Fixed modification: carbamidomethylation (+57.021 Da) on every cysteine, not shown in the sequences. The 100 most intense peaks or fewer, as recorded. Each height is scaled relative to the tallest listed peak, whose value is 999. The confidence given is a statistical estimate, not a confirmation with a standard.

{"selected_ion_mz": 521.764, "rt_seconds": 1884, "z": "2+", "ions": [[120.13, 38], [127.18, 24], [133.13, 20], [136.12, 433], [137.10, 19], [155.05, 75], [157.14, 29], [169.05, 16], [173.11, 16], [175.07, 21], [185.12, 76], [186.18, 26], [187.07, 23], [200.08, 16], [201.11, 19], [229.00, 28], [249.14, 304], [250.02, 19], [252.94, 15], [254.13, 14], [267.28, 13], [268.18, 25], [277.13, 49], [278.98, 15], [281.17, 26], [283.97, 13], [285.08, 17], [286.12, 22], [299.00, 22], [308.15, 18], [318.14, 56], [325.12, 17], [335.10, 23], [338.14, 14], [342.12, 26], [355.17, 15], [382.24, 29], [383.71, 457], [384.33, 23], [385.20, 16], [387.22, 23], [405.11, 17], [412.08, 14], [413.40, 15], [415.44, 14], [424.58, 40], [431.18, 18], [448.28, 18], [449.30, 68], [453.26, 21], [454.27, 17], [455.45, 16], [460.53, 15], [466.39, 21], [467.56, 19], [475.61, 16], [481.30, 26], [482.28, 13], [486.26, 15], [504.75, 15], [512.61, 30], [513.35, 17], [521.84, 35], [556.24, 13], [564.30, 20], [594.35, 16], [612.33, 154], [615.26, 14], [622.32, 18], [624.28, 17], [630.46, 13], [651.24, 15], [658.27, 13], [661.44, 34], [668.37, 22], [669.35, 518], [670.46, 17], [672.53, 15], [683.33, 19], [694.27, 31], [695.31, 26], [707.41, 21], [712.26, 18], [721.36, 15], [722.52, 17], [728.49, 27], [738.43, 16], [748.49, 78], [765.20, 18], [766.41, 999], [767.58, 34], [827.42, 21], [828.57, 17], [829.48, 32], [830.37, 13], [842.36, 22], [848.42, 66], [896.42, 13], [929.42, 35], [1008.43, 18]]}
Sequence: LYPGYYTR[Label:13C(6)15N(4)], very strong
Calculated monoisotopic mass: 1041.5159 Da | Bond coverage: 7 of 7 | Protein match: Procollagen-lysine,2-oxoglutarate 5-dioxygenase 1 (PLOD1, Q02809) | Location: 627-634 | Protein's organism: Homo sapiens | Precursor neutral mass: 1041.513 Da
Peak labels: {"185.12": "y(1)", "286.12": "y(2)", "449.30": "y(3)", "612.33": "y(4)", "669.35": "y(5)", "766.41": "y(6)", "383.71": "y(6)++", "929.42": "y(7)", "277.13": "b(2)", "268.18": "y(2)-H2O", "748.49": "y(6)-H2O", "249.14": "a(2)", "136.12": "immonium Y", "670.46": "y(5) isotope", "767.58": "y(6) isotope"}

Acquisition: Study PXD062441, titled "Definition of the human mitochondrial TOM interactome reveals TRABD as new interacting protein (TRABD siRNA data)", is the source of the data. The sample derives from Homo sapiens. Conditions of this sample: strain: HEK293 Flp-In T-REx; material: whole cell lysate; medium: SILAC DMEM high glucose with 10% dialyzed FBS; time: 72 h after siRNA transfection; silac mix: TRABD siRNA versus non-targeting siRNA. The proteins underwent trypsin digestion. Mass spectrometer Orbitrap Ascend, fragmentation HCD. Expect fragment mass errors of up to 0.5 m/z.